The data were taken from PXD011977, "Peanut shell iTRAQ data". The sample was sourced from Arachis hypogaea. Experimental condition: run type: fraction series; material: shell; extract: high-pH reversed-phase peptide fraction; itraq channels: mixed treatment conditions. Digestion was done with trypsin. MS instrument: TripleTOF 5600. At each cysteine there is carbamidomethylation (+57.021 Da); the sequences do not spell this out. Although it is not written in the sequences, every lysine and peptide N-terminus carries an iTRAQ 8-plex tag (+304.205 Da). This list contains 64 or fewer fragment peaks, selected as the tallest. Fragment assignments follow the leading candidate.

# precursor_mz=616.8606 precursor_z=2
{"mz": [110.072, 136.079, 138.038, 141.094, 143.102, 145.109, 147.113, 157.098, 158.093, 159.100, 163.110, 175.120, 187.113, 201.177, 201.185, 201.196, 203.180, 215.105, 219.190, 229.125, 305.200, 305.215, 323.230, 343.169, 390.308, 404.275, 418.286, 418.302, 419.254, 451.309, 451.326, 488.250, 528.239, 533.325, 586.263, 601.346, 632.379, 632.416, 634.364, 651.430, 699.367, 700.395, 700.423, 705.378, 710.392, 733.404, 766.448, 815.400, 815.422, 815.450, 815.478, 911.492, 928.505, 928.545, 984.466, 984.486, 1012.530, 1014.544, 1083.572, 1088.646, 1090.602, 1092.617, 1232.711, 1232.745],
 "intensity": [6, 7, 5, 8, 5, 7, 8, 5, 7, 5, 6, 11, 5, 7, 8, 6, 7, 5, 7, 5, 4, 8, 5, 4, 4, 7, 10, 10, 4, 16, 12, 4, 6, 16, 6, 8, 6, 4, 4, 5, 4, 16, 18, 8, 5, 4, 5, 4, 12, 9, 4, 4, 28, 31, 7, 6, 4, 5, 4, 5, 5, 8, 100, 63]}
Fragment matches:
175.12	y1 +R
488.25	y4 +QNA
601.35	y5 +L
700.42	y6 +V
815.45	y7 +D
418.30	b1 +I
533.33	b2 +D
158.09	y1-NH3
343.17	y3-NH3
390.31	a1
305.22	whole tag
Top hit: IDVLQNAR
Chance of being right: 90%
Mods: only the fixed ones
Formula: C46[13C]7H93N16[15N]O16
Mass error: -10.1 ppm
Matched intensity: 16%
Bonds covered: 5 of 7
Order not fixed by the main ion series: Q5-A7